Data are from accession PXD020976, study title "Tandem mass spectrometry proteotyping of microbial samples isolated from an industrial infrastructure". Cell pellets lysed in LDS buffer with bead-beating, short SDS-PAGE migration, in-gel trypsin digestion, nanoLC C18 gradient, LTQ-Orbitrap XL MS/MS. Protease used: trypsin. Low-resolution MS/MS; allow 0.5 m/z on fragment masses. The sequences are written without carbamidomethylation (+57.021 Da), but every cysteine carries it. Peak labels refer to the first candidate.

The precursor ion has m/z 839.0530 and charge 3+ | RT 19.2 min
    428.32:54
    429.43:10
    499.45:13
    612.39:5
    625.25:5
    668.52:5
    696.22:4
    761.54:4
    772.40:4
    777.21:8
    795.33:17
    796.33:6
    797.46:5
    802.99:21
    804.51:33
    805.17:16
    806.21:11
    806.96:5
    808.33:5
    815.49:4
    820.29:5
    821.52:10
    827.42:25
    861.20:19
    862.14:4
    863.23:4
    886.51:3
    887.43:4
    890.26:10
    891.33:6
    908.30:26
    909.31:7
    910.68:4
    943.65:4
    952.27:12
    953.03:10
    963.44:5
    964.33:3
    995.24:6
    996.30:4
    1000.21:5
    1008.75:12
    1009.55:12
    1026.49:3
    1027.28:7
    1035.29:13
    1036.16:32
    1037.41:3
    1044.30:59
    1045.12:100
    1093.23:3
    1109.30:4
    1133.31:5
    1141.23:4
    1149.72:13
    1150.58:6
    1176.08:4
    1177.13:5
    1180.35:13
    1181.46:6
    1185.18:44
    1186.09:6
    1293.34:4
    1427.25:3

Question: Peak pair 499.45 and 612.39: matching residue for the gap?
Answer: Between the peaks lies a gap of 112.94, matching leucine or isoleucine (L/I), for which the residue mass is 113.08.

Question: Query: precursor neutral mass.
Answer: Using (m/z − 1.00728) × 3, the mass is 2514.137 Da.

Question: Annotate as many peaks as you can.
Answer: b20++ 1044.30, y4+ 428.32, b23++ 1185.18, y15++ 804.51, b9+ 908.30, y16++ 861.20, b8+ 795.33, b12+ 1180.35, b22++ 1149.72, y5+ 499.45, b19++ 1008.75, b18++ 952.27, b9-H2O+ 890.26, y4+ isotope 429.43, b9+ isotope 909.31, b8+ isotope 796.33, b9-H2O+ isotope 891.33, b12+ isotope 1181.46, y6+ 612.39, y22++ 1133.31, y12++ 668.52, y17++ 910.68, y7+ 772.40, b16++ 815.49, b7+ 696.22, y8+ 886.51

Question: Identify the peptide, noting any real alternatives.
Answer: SYDGSADVISNASCTTNCLAPLAK
Confidence in the match: near certain, 99%